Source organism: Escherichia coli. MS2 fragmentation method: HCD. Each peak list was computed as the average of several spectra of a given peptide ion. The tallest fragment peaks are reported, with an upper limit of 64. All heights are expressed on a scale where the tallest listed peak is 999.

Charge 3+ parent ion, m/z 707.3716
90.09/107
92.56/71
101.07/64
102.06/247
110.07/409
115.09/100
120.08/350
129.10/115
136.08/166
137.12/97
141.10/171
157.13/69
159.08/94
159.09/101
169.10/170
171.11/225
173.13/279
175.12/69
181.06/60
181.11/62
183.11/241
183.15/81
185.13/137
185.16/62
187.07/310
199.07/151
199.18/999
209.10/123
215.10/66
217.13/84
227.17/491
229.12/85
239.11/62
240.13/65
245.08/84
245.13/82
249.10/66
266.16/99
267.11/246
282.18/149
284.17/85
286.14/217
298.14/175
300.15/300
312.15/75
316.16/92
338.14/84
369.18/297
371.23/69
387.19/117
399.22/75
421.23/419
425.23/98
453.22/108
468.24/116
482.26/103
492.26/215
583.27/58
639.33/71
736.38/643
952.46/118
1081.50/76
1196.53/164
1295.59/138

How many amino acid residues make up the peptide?
Peptide length = 19 residues.

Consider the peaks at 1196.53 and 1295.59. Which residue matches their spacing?
Observed difference: 99.06. Matching residue: valine (V). Residue mass: 99.07.

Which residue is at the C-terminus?
That is lysine (K).

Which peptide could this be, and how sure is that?
- ILIGEVTVVDESEPFAHEK(+8.01), confident

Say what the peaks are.
102.06 (immonium E), 110.07 (immonium H), 120.08 (immonium F), 137.12 (y1-H2O), 159.08 (int(GE-CO)), 171.11 (int(IG)), 181.11 (int(AH-CO)), 187.07 (int(GE)), 199.18 (a2), 209.10 (int(AH)), 215.10 (int(VD)), 217.13 (int(PF-CO)), 227.17 (b2), 229.12 (int(EV)), 239.11 (int(HE-CO)), 245.08 (int(DE)), 245.13 (int(PF)), 249.10 (int(HE-H2O)), 266.16 (y2-H2O), 267.11 (int(HE)), 284.17 (y2), 286.14 (int(GEV)), 300.15 (int(IGE)), 316.16 (int(PFA)), 338.14 (int(AHE)), 387.19 (int(GEVT)), 399.22 (int(IGEV)), 421.23 (y3), 453.22 (int(PFAH)), 492.26 (y4), 639.33 (y5), 736.38 (y6), 952.46 (y8), 1081.50 (y9), 1196.53 (y10), 1295.59 (y11)

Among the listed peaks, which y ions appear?
y2, y3, y4, y5, y6, y8, y9, y10 and y11.